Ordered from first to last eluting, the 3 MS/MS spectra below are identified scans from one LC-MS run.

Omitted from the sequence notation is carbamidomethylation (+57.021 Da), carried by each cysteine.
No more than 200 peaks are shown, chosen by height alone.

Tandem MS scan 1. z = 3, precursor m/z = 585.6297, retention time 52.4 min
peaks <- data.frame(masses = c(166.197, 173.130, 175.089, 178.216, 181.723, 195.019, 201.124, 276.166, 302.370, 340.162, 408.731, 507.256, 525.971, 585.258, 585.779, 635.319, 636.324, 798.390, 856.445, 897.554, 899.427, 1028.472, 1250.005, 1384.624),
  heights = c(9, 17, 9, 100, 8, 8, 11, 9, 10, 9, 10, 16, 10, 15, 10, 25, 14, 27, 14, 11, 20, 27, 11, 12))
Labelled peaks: [(507.26, "y_4"), (635.32, "y_5"), (798.39, "y_6"), (899.43, "y_7"), (1028.47, "y_8"), (201.12, "b_2"), (856.45, "b_7"), (173.13, "a_2"), (636.32, "y_5 isotope")]
Possible peptides:
* LSGLNK(gg)ETYQSCLK: 90%
Chemical formula: C74H123N21O26S
Bond coverage: 6 of 13
Precursor neutral mass: 1753.867 Da

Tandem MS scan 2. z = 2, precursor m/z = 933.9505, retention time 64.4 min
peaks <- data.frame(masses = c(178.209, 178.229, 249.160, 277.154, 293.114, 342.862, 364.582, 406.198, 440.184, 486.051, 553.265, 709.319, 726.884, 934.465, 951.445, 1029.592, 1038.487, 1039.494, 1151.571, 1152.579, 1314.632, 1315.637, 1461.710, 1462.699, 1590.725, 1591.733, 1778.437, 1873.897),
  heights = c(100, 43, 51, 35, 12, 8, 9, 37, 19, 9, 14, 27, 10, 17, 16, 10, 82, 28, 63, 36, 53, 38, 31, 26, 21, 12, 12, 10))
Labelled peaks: [(709.32, "y_6"), (951.45, "y_7"), (1038.49, "y_8"), (1151.57, "y_9"), (1314.63, "y_10"), (1461.71, "y_11"), (1590.73, "y_12"), (277.15, "b_2"), (406.20, "b_3"), (553.27, "b_4"), (249.16, "a_2"), (293.11, "int YE"), (440.18, "int YEF"), (1039.49, "y_8 isotope"), (1152.58, "y_9 isotope"), (1315.64, "y_10 isotope"), (1591.73, "y_12 isotope")]
Possible peptides:
* LYEFYLSK(gg)CSESVK: 99%
Chemical formula: C84H127N19O27S
Bond coverage: 7 of 13
Precursor neutral mass: 1865.886 Da

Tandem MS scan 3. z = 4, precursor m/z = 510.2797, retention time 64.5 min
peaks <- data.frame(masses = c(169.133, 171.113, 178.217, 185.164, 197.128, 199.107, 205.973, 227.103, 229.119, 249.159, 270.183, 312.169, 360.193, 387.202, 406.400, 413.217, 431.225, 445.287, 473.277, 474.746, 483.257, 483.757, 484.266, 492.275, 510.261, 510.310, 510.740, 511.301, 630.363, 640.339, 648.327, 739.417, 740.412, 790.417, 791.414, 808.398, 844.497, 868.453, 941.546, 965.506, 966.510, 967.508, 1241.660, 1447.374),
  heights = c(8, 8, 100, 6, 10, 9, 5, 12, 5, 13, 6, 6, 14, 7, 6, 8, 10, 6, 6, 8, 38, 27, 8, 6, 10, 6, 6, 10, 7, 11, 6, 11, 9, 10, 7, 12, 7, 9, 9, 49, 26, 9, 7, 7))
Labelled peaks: [(640.34, "y_5"), (739.42, "y_6"), (868.45, "y_7"), (965.51, "y_8"), (483.26, "y_8++"), (1241.66, "y_10"), (171.11, "b_2"), (474.75, "y_8-NH3++"), (360.19, "int PVY"), (413.22, "int STK(gg)-H2O"), (431.23, "int STK(gg)"), (473.28, "int PVYI"), (483.76, "y_8++ isotope"), (966.51, "y_8 isotope"), (967.51, "y_8 2nd isotope")]
Possible peptides:
* GISTK(gg)PVYIPEVELNHK: 90%
Chemical formula: C92H148N24O28
Bond coverage: 6 of 16
Precursor neutral mass: 2037.090 Da

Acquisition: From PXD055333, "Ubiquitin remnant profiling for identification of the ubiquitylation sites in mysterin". The origin of the sample is Homo sapiens. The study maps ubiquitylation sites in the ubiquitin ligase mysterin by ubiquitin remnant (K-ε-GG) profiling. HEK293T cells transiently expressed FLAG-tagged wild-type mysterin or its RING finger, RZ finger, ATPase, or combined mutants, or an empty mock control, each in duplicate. The sample: strain: HEK293T; material: cells; genotype: mysterin RING finger mutant (H4014N) overexpression; extract: K-ε-GG ubiquitin remnant peptide enrichment. enzyme=trypsin. Instrument = Orbitrap Fusion Lumos; fragmentation = HCD.